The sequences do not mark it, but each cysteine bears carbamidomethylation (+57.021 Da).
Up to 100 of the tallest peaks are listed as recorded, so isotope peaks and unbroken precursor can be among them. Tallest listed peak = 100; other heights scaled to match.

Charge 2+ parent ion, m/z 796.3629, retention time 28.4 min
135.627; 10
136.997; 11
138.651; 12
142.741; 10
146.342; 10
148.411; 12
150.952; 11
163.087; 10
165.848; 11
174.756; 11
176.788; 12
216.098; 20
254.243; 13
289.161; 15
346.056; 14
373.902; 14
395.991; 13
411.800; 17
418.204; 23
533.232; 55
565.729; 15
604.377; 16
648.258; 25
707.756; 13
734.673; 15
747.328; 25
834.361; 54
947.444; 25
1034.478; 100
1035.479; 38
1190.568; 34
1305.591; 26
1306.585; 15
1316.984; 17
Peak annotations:
y9: 1034.48
y4: 533.23
y7: 834.36
y9 isotope: 1035.48
y11: 1190.57
y12: 1305.59
y6: 747.33
y8: 947.44
y5: 648.26
y3: 418.20
b2: 216.10
y2: 289.16
y12 isotope: 1306.59
Peptide call: NTADGVSISVN(+0.98)DENR (confident)
Modifications: deamidation on N11
Molecular formula: C62H102N20O29
Monoisotopic mass: 1590.7122 Da
Matched intensity: 63%
Cleavages seen: 11 of 14
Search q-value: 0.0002
Protein: YD repeat protein (Fjoh_0606, A5FMC0)
Protein positions: 1582-1596
Precursor neutral mass: 1590.711 Da
Order not shown by the fragments: N1-T2, G5-V6, N14-R15

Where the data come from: Sample organism: Flavobacterium johnsoniae UW101. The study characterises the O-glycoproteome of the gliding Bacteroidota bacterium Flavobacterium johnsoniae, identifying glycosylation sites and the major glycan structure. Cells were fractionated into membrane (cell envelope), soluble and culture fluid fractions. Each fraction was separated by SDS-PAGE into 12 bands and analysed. Sample conditions: strain: UW101; extract: SDS-PAGE gel bands, trypsin digest. Proteolysis was carried out with trypsin. These spectra were measured on Orbitrap Fusion Lumos.